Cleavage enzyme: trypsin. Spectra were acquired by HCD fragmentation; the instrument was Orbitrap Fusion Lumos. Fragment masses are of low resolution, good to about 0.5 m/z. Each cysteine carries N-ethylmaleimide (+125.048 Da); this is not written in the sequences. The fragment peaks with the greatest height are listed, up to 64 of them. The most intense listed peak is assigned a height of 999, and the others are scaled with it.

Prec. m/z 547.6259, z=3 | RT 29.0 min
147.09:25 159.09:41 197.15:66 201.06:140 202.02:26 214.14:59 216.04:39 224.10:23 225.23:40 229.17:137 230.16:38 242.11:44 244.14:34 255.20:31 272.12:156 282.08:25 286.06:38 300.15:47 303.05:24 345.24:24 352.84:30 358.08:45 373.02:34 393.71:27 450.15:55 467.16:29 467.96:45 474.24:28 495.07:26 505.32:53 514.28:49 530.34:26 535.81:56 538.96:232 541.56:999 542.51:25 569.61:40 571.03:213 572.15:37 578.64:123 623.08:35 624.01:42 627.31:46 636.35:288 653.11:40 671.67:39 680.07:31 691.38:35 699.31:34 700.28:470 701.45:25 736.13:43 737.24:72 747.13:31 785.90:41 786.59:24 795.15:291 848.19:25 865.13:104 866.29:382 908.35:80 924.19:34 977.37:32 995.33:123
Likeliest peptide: QLGADEQLSKPEIGR - 99%
Formula: C69H117N21O25
Precursor error: +1.8 ppm
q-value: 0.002
Fragment annotation: y3 +IGR 345.24, y4 +E 474.24, y6 +KP 699.31, y7 +S 786.59, y7(2+) 393.71, y9(2+) +QL 514.28, y10(2+) +E 578.64, y11(2+) +D 636.35, y13(2+) +GA 700.28, b2 +QL 242.11, b10(2+) 535.81, b2-H2O 224.10, parent-H2O(3+) 541.56